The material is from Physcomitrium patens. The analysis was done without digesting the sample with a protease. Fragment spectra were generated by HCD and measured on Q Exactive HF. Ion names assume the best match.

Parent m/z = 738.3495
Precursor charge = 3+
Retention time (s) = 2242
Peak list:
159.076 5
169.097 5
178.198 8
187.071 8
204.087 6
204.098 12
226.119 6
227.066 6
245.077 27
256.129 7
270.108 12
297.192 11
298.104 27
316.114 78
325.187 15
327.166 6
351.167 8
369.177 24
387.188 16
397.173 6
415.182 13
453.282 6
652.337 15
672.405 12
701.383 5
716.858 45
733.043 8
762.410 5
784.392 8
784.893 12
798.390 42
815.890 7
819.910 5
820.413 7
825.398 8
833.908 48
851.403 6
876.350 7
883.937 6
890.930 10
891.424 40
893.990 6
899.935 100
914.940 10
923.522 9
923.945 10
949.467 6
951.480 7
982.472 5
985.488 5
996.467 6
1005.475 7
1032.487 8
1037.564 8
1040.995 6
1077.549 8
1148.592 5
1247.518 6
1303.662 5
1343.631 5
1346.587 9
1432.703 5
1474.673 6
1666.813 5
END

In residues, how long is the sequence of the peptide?
Its length is 20 residues.

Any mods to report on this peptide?
Modifications to report: none.

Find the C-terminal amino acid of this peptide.
N, that is, asparagine.

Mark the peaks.
int. PA at 169.097, y2-NH3 at 187.071, y2 at 204.098, int. PAG at 226.119, b2-H2O at 227.066, b2 at 245.077, b3-H2O at 298.104, b3 at 316.114, int. VPAG at 325.187, a4 at 387.188, b4-H2O at 397.173, b4 at 415.182, int. PAGVK at 453.282, y14++ at 815.890, y15++ at 851.403, y7 at 876.350, y16-H2O++ at 890.930, y16-NH3++ at 891.424, y16++ at 899.935, b17-H2O++ at 914.940, b17++ at 923.945, y17++ at 949.467, b18-H2O++ at 996.467, b18++ at 1005.475, b19-NH3++ at 1032.487, b19++ at 1040.995, b11-H2O at 1077.549, y10 at 1247.518, y11 at 1346.587, y12 at 1474.673

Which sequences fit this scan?
EDAVPAGVKVEEINHEEYAN
Certainty: high